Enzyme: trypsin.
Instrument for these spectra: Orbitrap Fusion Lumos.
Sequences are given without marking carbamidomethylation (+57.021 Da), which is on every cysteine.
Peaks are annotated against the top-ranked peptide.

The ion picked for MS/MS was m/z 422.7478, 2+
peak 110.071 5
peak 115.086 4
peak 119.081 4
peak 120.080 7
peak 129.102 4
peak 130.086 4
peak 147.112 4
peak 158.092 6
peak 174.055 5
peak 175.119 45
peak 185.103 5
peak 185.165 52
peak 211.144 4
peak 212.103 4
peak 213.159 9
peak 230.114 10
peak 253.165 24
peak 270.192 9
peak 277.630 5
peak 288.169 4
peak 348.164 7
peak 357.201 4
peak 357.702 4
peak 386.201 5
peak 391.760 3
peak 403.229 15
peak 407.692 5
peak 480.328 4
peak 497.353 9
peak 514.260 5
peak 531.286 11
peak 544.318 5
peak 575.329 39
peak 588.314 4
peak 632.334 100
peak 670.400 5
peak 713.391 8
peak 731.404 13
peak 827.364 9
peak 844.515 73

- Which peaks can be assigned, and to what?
  175.119 (y1), 403.229 (y3), 531.286 (y4), 632.334 (y5), 731.404 (y6), 213.159 (b2), 158.092 (y1-NH3), 386.201 (y3-NH3), 514.260 (y4-NH3), 713.391 (y6-H2O), 357.201 (y6-H2O^2+), 185.165 (a2), 212.103 (internal TQ-H2O), 230.114 (internal TQ)

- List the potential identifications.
  LVTQLDR
How sure: 99%

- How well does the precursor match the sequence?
  Error -0.4 ppm vs. calculated m/z 422.7480.

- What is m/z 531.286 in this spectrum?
  The peak at m/z 531.286 is y4: the last 4 residues (QLDR), charge 1+.